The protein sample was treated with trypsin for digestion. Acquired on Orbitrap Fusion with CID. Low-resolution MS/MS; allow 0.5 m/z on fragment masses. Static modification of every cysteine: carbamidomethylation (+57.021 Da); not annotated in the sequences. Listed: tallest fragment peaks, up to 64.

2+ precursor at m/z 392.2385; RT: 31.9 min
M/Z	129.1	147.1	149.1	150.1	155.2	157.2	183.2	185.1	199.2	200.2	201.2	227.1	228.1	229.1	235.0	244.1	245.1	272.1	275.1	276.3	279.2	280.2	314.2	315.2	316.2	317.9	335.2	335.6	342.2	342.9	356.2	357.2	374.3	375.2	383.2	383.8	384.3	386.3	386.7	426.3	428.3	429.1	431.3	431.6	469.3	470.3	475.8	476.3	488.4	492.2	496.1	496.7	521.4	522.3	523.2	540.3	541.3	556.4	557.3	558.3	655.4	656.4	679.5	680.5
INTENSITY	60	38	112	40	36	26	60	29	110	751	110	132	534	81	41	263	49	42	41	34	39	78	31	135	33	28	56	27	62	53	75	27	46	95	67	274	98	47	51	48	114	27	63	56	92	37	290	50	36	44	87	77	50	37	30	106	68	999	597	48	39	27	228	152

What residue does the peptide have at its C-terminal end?
Lysine, symbol K.

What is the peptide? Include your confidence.
NIQLAPK
Conf.: confident, 99%

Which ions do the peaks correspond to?
ion	m/z
y1-H2O	129.1
y1	147.1
a2	200.2
y2-NH3	227.1
b2	228.1
y2	244.1
y3	315.2
b3	356.2
y4	428.3
b4	469.3
b4+i	470.3
b5	540.3
y5	556.4